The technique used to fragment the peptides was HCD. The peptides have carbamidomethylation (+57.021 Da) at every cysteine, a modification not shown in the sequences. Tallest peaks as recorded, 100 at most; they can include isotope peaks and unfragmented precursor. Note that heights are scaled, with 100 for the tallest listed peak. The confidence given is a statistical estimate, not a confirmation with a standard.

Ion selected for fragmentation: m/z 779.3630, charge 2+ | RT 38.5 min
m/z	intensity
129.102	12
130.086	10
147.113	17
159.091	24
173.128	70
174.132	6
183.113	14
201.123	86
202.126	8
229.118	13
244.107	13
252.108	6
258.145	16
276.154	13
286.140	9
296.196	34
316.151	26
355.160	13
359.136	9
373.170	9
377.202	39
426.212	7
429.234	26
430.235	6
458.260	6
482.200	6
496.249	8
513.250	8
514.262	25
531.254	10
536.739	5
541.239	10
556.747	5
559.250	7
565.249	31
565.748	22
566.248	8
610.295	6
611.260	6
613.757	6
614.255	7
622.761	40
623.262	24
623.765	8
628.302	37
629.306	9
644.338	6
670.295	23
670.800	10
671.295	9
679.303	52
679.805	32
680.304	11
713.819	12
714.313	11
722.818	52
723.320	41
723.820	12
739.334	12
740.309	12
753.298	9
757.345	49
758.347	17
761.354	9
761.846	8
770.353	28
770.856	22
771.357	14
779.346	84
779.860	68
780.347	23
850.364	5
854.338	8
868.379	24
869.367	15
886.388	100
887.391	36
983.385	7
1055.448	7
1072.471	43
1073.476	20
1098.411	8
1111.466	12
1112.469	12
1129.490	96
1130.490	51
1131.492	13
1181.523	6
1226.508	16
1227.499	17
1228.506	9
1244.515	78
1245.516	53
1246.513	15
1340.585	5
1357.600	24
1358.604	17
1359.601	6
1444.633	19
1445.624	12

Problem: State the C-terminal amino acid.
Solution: Lysine (K)

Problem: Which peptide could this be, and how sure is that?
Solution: ISLDGWEENHTEK (prob. 0.99)

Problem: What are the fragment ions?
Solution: [(129.102, "y1-H2O"), (130.086, "y1-NH3"), (147.113, "y1"), (159.091, "imm. W"), (173.128, "a2"), (174.132, "a2 13C"), (183.113, "b2-H2O"), (201.123, "b2"), (202.126, "b2 13C"), (229.118, "LD internal"), (244.107, "GW internal"), (252.108, "NH internal"), (258.145, "y2-H2O"), (276.154, "y2"), (286.140, "LDG internal"), (296.196, "b3-H2O"), (316.151, "SLD internal"), (359.136, "DGW internal"), (373.170, "SLDG internal"), (377.202, "y3"), (429.234, "b4"), (430.235, "b4 13C"), (482.200, "ENHT internal"), (496.249, "y4-H2O"), (514.262, "y4"), (536.739, "y8^2"), (565.249, "y9^2"), (565.748, "y9^2 13C"), (566.248, "y9^2 13C2"), (610.295, "y5-H2O"), (613.757, "y10-H2O^2"), (614.255, "y10-H2O^2 13C"), (622.761, "y10^2"), (623.262, "y10^2 13C"), (623.765, "y10^2 13C2"), (628.302, "y5"), (629.306, "y5 13C"), (670.295, "y11-H2O^2"), (670.800, "y11-H2O^2 13C"), (671.295, "y11-H2O^2 13C2"), (679.303, "y11^2"), (679.805, "y11^2 13C"), (680.304, "y11^2 13C2"), (713.819, "y12-H2O^2"), (722.818, "y12^2"), (723.320, "y12^2 13C"), (723.820, "y12^2 13C2"), (739.334, "y6-H2O"), (757.345, "y6"), (758.347, "y6 13C"), (770.353, "p-H2O^2"), (770.856, "p-H2O^2 13C"), (771.357, "p-H2O^2 13C2"), (868.379, "y7-H2O"), (869.367, "y7-NH3"), (886.388, "y7"), (887.391, "y7 13C"), (1055.448, "y8-NH3"), (1072.471, "y8"), (1073.476, "y8 13C"), (1129.490, "y9"), (1130.490, "y9 13C"), (1131.492, "y9 13C2"), (1181.523, "b10"), (1226.508, "y10-H2O"), (1227.499, "y10-NH3"), (1228.506, "y10-NH3 13C"), (1244.515, "y10"), (1245.516, "y10 13C"), (1246.513, "y10 13C2"), (1340.585, "y11-NH3"), (1357.600, "y11"), (1358.604, "y11 13C"), (1359.601, "y11 13C2"), (1444.633, "y12"), (1445.624, "y12 13C")]

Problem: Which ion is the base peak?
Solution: The peak at m/z 886.388 is assigned to y7, which represents the last 7 residues (EENHTEK), charge 1+.

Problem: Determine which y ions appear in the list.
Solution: y1, y2, y3, y4, y5, y6, y7, y8, y9, y10, y11 and y12.